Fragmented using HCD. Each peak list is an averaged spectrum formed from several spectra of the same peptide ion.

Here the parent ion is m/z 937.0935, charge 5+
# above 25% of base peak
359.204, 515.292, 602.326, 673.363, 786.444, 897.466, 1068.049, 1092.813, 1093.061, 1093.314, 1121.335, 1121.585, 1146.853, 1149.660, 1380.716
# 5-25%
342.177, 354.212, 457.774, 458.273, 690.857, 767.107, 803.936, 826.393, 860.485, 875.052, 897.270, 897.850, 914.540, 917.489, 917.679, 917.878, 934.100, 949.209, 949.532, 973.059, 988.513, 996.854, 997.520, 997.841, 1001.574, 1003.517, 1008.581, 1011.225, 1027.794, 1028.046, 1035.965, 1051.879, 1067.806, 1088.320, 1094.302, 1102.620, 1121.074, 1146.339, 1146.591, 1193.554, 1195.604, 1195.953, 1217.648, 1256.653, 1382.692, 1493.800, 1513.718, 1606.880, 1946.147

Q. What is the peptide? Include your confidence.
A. VTITC[Carbamidomethyl]SASSRVGYMHWYQQKPGKAPKLLIYDTSKLASGVPSR (0.99)

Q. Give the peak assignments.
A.
359.20: y3
458.27: y4
515.29: y5
602.33: y6
673.36: y7
786.44: y8
914.54: y9
457.77: y9 2+
1001.57: y10
1102.62: y11
1217.65: y12
1380.72: y13
690.86: y13 2+
1493.80: y14
1606.88: y15
803.94: y15 2+
860.49: y16 2+
973.06: y18 2+
1008.58: y19 2+
1149.66: y22 2+
949.21: y26 3+
1011.23: y27 3+
1382.69: b13
1513.72: b14
1256.65: b33 3+
342.18: y3-NH3
354.21: int(QKP)
949.53: y26 3+ isotope

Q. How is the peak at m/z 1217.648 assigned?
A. m/z 1217.648 represents y12, namely the last 12 residues (DTSKLASGVPSR), charge 1+.

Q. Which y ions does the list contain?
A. y3, y4, y5, y6, y7, y8, y9, y10, y11, y12, y13, y14, y15, y16, y18, y19, y22, y26 and y27.

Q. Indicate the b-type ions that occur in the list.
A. b13, b14 and b33.